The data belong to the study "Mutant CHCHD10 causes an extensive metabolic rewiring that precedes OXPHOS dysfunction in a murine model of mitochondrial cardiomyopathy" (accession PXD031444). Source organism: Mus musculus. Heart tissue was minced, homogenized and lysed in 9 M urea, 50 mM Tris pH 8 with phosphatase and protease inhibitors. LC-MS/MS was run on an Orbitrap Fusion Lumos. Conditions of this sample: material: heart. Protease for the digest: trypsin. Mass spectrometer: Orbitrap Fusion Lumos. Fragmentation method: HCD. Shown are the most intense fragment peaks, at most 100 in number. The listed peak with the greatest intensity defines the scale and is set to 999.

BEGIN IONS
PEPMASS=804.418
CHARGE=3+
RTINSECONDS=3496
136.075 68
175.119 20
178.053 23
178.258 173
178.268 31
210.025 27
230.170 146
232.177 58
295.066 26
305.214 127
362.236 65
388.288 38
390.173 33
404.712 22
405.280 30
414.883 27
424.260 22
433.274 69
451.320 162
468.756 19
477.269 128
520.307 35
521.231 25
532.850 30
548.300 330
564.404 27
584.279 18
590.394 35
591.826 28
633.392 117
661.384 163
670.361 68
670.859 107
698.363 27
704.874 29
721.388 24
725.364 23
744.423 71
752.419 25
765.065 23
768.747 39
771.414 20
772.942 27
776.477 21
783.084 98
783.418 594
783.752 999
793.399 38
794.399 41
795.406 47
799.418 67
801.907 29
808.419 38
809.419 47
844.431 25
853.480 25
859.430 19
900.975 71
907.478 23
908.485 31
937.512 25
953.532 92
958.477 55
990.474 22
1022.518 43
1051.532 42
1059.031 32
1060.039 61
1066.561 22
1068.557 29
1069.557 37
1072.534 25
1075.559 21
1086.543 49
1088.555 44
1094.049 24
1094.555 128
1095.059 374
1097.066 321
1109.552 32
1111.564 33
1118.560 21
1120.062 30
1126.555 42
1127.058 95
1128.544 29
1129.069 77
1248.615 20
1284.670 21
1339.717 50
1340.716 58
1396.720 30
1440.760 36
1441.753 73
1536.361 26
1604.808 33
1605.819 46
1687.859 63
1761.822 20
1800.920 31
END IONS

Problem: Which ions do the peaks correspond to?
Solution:
451.320  y1+
953.532  y4+
477.269  y4++
1068.557  y5+
1339.717  y8+
670.361  y8++
1440.760  y9+
362.236  b1+
433.274  b2+
548.300  b3+
661.384  b4+
808.419  b5+
1072.534  b7+
590.394  y2-NH3+
776.477  y3-NH3+
468.756  y4-NH3++
1051.532  y5-NH3+
744.423  b5-CH4SO+
405.280  a2+
520.307  a3+
633.392  a4+
783.084  precursor-CH4SO+++
136.075  imm Y
305.214  whole tag
670.859  y8++ isotope
1069.557  y5+ isotope
1340.716  y8+ isotope

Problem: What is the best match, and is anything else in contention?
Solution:
  [+304.2071]-GADIM[+15.9949]YTGTLDC[+57.0215]WRK[+304.2071]: 0.99

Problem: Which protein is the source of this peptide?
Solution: ADP/ATP translocase 1 (Slc25a4, P48962), residues 246 to 260.